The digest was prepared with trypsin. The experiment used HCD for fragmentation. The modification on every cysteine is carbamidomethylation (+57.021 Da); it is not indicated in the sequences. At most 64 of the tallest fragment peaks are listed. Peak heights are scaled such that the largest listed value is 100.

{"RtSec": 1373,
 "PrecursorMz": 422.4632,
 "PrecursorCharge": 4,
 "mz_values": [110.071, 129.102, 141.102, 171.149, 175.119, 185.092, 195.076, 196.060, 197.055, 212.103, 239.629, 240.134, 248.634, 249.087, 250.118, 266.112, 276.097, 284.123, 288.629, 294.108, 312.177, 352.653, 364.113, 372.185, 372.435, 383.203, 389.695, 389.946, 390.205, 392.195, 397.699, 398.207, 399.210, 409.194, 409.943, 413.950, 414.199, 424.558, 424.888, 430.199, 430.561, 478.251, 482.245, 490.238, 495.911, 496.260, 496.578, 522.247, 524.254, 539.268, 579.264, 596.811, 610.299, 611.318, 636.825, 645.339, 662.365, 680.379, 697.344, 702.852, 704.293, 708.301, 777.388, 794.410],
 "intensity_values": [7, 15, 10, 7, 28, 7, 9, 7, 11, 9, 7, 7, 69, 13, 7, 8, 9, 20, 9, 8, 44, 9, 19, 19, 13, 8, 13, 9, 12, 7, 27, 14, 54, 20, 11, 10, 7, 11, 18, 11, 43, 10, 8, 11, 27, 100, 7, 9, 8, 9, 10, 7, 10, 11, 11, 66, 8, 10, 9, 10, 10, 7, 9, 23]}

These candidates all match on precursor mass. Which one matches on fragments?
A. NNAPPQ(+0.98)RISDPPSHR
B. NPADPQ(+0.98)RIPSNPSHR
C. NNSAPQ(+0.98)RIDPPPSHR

B, sequence NPADPQ(+0.98)RIPSNPSHR. Matched ions (b and y): 5 for A, 14 for B and 5 for C.

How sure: almost certain, 99%
Annotation:
175.119,y1
312.177,y2
399.210,y3
496.260,y4
248.634,y4++
610.299,y5
397.699,y7++
596.811,y10++
398.207,y10+++
645.339,y11++
430.561,y11+++
702.852,y12++
212.103,b2
539.268,b10++
478.251,y4-H2O
239.629,y4-H2O++
636.825,y11-NH3++
195.076,b2-NH3
266.112,b3-NH3
185.092,int(PS)
284.123,int(PAD)
383.203,int(PQ(+0.98)R)
110.071,imm(H)